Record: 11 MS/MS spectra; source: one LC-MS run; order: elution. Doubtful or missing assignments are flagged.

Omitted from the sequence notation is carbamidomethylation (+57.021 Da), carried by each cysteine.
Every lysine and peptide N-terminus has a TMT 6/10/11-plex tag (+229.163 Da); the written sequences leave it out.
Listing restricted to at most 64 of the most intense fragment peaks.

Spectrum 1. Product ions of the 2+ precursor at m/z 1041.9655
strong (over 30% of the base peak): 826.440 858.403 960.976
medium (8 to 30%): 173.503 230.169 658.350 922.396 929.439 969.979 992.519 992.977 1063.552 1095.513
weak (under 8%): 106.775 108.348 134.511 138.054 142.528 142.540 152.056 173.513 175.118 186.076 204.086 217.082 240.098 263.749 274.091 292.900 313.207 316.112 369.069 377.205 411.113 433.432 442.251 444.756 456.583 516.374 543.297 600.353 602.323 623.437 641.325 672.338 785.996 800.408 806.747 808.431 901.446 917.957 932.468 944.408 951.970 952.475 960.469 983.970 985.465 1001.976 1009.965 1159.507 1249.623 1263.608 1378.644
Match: M[+15.9949]ETEADAPS[+79.9663]PAPSLGER (0.99)
Taxon: Homo sapiens | Residues whose order the peaks leave open: E2-D6, A7-S9, P10-A11, P12-E16
Annotated peaks: 175.118 y1, 658.350 y6, 826.440 y8, 377.205 b1, 922.396 b6, 641.325 y6-NH3, 808.431 y8-H2O, 992.519 y10-H3PO4, 1063.552 y11-H3PO4, 1249.623 y13-H3PO4, 1378.644 y14-H3PO4, 442.251 b2-CH4SO, 543.297 b3-CH4SO, 672.338 b4-CH4SO, 858.403 b6-CH4SO, 929.439 b7-CH4SO, 1159.507 b9-H3PO4, 992.977 precursor-H3PO4++, 1009.965 precursor-CH4SO++, 316.112 int(EAD), 230.169 intact tag

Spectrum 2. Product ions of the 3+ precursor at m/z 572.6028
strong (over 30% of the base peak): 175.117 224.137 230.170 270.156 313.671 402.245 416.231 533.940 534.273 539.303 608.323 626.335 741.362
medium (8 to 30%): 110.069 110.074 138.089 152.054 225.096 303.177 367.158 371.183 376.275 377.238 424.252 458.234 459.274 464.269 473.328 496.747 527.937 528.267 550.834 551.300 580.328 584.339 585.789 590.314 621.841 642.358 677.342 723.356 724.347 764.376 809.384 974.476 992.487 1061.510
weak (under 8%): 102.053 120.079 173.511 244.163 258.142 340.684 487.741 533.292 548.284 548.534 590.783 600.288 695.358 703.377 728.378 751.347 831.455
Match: FSSGSS[+79.9663]IDSHVQR (0.90); FSSGS[+79.9663]SIDSHVQR (0.10)
Too few site-determining ions to place the modification firmly.
Taxon: Homo sapiens | Residues whose order the peaks leave open: S6-I7
Annotated peaks (first sequence): 175.117 y1, 303.177 y2, 402.245 y3, 539.303 y4, 270.156 y4++, 626.335 y5, 313.671 y5++, 741.362 y6, 371.183 y6++, 377.238 b1, 464.269 b2, 551.300 b3, 608.323 b4, 695.358 b5, 723.356 y6-H2O, 533.292 b3-H2O, 590.314 b4-H2O, 677.342 b5-H2O, 764.376 b6-H3PO4, 992.487 b8-H3PO4, 580.328 a4, 225.096 int(SH), 110.069 Imm-H, 120.079 Imm-F, 230.170 intact tag

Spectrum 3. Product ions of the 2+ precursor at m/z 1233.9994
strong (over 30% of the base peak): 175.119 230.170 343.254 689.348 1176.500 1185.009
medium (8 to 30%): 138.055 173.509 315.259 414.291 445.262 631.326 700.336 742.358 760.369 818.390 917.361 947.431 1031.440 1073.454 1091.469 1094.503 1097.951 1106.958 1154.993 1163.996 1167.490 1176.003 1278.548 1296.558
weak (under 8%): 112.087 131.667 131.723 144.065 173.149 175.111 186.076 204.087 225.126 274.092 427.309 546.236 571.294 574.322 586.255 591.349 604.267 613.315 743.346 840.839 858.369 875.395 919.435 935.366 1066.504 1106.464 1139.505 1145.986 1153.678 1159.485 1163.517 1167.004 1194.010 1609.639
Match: IACDEEFSDS[+79.9663]EDEGEGGRR (0.50); IACDEEFS[+79.9663]DSEDEGEGGRR (0.45)
Too few site-determining ions to place the modification firmly.
Taxon: Homo sapiens
Annotated peaks (first sequence): 175.119 y1, 445.262 y4, 631.326 y6, 760.369 y7, 875.395 y8, 343.254 b1, 414.291 b2, 574.322 b3, 689.348 b4, 818.390 b5, 947.431 b6, 1094.503 b7, 1296.558 b9, 613.315 y6-H2O, 742.358 y7-H2O, 743.346 y7-NH3, 858.369 y8-NH3, 1073.454 y10-H3PO4, 840.839 y15-H3PO4++, 1163.517 b8-H2O, 1278.548 b9-H2O, 1609.639 b12-H3PO4, 1097.951 b18-H3PO4++, 315.259 a1, 919.435 a6, 1066.504 a7, 1185.009 precursor-H3PO4++, 112.087 Imm-R-NH3, 230.170 intact tag

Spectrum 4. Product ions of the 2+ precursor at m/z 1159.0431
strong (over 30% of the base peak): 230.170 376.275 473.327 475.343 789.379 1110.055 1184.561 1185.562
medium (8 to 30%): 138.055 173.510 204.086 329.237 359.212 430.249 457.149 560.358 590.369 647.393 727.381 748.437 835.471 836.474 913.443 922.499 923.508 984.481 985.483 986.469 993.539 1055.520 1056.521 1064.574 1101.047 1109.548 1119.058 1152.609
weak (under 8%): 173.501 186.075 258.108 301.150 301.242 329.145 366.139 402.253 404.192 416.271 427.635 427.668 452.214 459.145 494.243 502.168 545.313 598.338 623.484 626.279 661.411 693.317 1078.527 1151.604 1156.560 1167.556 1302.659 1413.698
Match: VSEEDQS[+79.9663]LENSEADVK (0.65); VSEEDQSLENS[+79.9663]EADVK (0.30)
Too few site-determining ions to place the modification firmly.
Taxon: Homo sapiens
Annotated peaks (first sequence): 376.275 y1, 475.343 y2, 590.369 y3, 661.411 y4, 329.237 b1, 416.271 b2, 545.313 b3, 789.379 b5, 1302.659 y10-H3PO4, 986.469 b7-H3PO4, 301.242 a1, 1110.055 precursor-H3PO4++, 230.170 intact tag

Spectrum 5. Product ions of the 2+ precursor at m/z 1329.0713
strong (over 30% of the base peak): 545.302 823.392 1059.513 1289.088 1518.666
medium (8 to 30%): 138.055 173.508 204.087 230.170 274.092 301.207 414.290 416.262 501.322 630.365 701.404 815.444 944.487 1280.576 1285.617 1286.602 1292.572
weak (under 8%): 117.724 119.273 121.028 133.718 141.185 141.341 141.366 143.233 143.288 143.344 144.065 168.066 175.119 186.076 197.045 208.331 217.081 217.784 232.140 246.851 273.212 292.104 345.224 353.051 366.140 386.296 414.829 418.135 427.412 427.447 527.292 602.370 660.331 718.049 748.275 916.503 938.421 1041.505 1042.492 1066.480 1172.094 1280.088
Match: AISEANEDPEPEQDY[+79.9663]DEALGR (0.99)
Taxon: Homo sapiens | Residues whose order the peaks leave open: P9-E10, P11-Y15
Annotated peaks: 175.119 y1, 232.140 y2, 345.224 y3, 416.262 y4, 545.302 y5, 660.331 y6, 301.207 b1, 414.290 b2, 501.322 b3, 630.365 b4, 701.404 b5, 815.444 b6, 944.487 b7, 1059.513 b8, 1285.617 b10, 527.292 y5-H2O, 1041.505 b8-H2O, 1042.492 b8-NH3, 273.212 a1, 386.296 a2, 602.370 a4, 1280.088 precursor-H3PO4++, 217.081 int(SE), 230.170 intact tag

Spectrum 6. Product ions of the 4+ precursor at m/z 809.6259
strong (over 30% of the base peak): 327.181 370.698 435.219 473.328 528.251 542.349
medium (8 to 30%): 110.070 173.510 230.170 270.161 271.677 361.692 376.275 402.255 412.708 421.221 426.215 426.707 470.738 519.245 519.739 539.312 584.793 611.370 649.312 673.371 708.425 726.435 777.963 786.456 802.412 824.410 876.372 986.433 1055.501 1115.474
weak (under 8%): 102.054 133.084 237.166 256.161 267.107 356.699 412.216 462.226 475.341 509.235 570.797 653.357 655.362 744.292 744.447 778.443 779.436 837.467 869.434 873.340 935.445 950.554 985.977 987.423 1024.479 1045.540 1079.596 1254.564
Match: TAHNSEADLEESFNEHELEPSS[+79.9663]PK (0.99)
Taxon: Homo sapiens | Residues whose order the peaks leave open: T1-A2, E11-E19, P20-S22
Annotated peaks: 376.275 y1, 473.328 y2, 237.166 y2++, 824.410 y5, 412.708 y5++, 402.255 b2, 539.312 b3, 270.161 b3++, 653.357 b4, 327.181 b4++, 370.698 b5++, 869.434 b6, 435.219 b6++, 470.738 b7++, 1055.501 b8, 528.251 b8++, 584.793 b9++, 649.312 b10++, 542.349 y3-H3PO4, 271.677 y3-H3PO4++, 726.435 y5-H3PO4, 935.445 y6-H2O, 361.692 b5-H2O++, 426.215 b6-H2O++, 426.707 b6-NH3++, 462.226 b7-NH3++, 519.245 b8-H2O++, 519.739 b8-NH3++, 267.107 int(EH), 509.235 int(EHEL), 102.054 Imm-E, 110.070 Imm-H, 230.170 intact tag

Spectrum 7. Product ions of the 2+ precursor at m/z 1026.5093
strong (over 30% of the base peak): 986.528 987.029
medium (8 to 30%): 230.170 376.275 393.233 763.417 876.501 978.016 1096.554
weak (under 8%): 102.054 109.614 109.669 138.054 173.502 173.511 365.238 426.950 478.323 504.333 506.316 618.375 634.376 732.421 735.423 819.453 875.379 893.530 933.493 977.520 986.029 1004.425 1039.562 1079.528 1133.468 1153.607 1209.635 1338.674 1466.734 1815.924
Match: YLQEIYNS[+79.9663]NNQK (0.50); YLQEIY[+79.9663]NSNNQK (0.45)
Too few site-determining ions to place the modification firmly.
Taxon: Homo sapiens
Annotated peaks (first sequence): 376.275 y1, 504.333 y2, 618.375 y3, 732.421 y4, 393.233 b1, 506.316 b2, 634.376 b3, 763.417 b4, 876.501 b5, 1039.562 b6, 1153.607 b7, 365.238 a1, 478.323 a2, 735.423 a4, 977.520 precursor-H3PO4++, 102.054 Imm-E, 230.170 intact tag

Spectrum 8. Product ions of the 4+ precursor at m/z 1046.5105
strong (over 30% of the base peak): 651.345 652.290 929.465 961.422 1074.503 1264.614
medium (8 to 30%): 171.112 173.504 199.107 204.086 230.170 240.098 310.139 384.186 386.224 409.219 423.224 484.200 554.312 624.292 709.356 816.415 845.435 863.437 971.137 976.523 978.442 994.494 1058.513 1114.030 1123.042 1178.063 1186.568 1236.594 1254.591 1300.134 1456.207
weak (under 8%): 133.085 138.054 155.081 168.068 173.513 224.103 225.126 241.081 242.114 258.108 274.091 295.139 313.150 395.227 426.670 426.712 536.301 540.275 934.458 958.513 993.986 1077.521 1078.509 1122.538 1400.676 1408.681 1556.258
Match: SS[+79.9663]PAPPDLPTPGSAAGVQQEEPETIPERTPADLEFSR (0.60); S[+79.9663]SPAPPDLPTPGSAAGVQQEEPETIPERTPADLEFSR (0.30)
Too few site-determining ions to place the modification firmly.
Taxon: Homo sapiens
Annotated peaks (first sequence): 409.219 y3, 651.345 y5, 934.458 y8, 709.356 y12++, 816.415 y14++, 929.465 y16++, 993.986 y17++, 1058.513 y18++, 1122.538 y19++, 1186.568 y20++, 1264.614 y22++, 1300.134 y23++, 1456.207 y27++, 971.137 y27+++, 484.200 b2, 652.290 b4, 961.422 b7, 1074.503 b8, 1400.676 y12-NH3, 1114.030 y19-NH3++, 1178.063 y20-NH3++, 386.224 b2-H3PO4, 554.312 b4-H3PO4, 863.437 b7-H3PO4, 976.523 b8-H3PO4, 1254.591 b10-H2O, 624.292 a4, 155.081 int(PG), 171.112 int(PT-CO), 199.107 int(PT), 224.103 int(PGS-H2O), 240.098 int(QE-H2O), 242.114 int(PGS), 258.108 int(QE), 310.139 int(PPD), 313.150 int(PGSA), 384.186 int(PGSAA), 423.224 int(PPDL), 230.170 intact tag

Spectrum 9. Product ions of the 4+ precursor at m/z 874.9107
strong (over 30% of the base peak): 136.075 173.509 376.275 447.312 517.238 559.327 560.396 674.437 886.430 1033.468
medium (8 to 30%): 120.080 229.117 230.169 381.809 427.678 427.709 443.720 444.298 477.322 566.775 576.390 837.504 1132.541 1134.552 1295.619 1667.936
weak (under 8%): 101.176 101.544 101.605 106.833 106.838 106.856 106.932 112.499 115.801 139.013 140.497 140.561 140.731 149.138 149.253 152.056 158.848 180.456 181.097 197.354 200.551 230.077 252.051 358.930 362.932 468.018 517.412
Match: TLDPDDM[+15.9949]VYCGIYDNALDNDNYNLAK (0.90)
Taxon: Homo sapiens | Residues whose order the peaks leave open: T1-L2, P4-D6, Y9-N21
Annotated peaks: 376.275 y1, 447.312 y2, 560.396 y3, 674.437 y4, 837.504 y5, 444.298 b2, 559.327 b3, 886.430 b6, 1033.468 b7, 1132.541 b8, 229.117 int(LD), 230.077 int(DN), 136.075 Imm-Y, 230.169 intact tag

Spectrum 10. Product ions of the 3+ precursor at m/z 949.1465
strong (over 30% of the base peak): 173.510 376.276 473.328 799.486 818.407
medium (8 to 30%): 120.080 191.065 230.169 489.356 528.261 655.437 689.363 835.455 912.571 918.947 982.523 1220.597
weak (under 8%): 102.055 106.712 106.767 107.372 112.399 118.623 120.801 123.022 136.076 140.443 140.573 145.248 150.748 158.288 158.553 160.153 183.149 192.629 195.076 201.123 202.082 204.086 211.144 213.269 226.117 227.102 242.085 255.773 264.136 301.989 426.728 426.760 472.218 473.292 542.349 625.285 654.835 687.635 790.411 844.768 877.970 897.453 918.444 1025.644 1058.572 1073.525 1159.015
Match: AATSEEPTGFSVDSNLLGSLS[+79.9663]PK (0.98)
Taxon: Homo sapiens | Residues whose order the peaks leave open: A1-T3, S4-E5, P7-G9, S11-L17, G18-S21
Annotated peaks: 376.276 y1, 473.328 y2, 897.453 y6, 473.292 b3, 689.363 b5, 818.407 b6, 1073.525 b9, 1220.597 b10, 542.349 y3-H3PO4, 655.437 y4-H3PO4, 799.486 y6-H3PO4, 912.571 y7-H3PO4, 1025.644 y8-H3PO4, 790.411 a6, 201.123 int(SL), 202.082 int(SN), 227.102 int(EP), 102.055 Imm-E, 120.080 Imm-F, 230.169 intact tag

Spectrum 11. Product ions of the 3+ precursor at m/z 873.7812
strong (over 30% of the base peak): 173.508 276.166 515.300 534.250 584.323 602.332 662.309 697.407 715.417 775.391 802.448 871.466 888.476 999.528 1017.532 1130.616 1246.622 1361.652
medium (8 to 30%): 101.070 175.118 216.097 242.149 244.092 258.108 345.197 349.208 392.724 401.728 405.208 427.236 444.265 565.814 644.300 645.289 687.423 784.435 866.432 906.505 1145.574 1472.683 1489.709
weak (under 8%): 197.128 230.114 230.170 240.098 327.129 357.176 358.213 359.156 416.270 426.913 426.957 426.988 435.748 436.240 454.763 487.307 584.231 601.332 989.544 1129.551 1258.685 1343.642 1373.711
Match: DVASLSSQLQDTQELLQEETR (0.99)
Taxon: Homo sapiens | Residues whose order the peaks leave open: S7-Q8, Q13-E14
Annotated peaks: 175.118 y1, 276.166 y2, 405.208 y3, 534.250 y4, 662.309 y5, 775.391 y6, 888.476 y7, 1145.574 y9, 1246.622 y10, 1361.652 y11, 1489.709 y12, 345.197 b1, 444.265 b2, 515.300 b3, 602.332 b4, 715.417 b5, 802.448 b6, 1017.532 b8, 1130.616 b9, 1258.685 b10, 1373.711 b11, 644.300 y5-H2O, 645.289 y5-NH3, 1343.642 y11-H2O, 1472.683 y12-NH3, 1129.551 y20-NH3++, 584.323 b4-H2O, 697.407 b5-H2O, 784.435 b6-H2O, 871.466 b7-H2O, 999.528 b8-H2O, 416.270 a2, 487.307 a3, 687.423 a5, 989.544 a8, 216.097 int(SQ), 230.114 int(TQ), 240.098 int(QE-H2O), 242.149 int(QL), 244.092 int(QD), 258.108 int(QE), 357.176 int(LQD), 359.156 int(TQE), 101.070 Imm-Q, 230.170 intact tag

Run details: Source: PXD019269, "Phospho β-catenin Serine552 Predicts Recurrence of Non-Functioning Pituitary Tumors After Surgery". This one is from Homo sapiens. Recorded for this sample: material: pituitary tumour tissue; clinical group: non-functioning pituitary tumour; extract: TiO2 phosphopeptide enrichment; tmt channels: non-invasive/non-recurrent (126), invasive (127, 129), recurrent (130); fraction: bRPLC fraction 2. The proteins underwent trypsin digestion. Mass spectrometer LTQ Orbitrap, fragmentation HCD.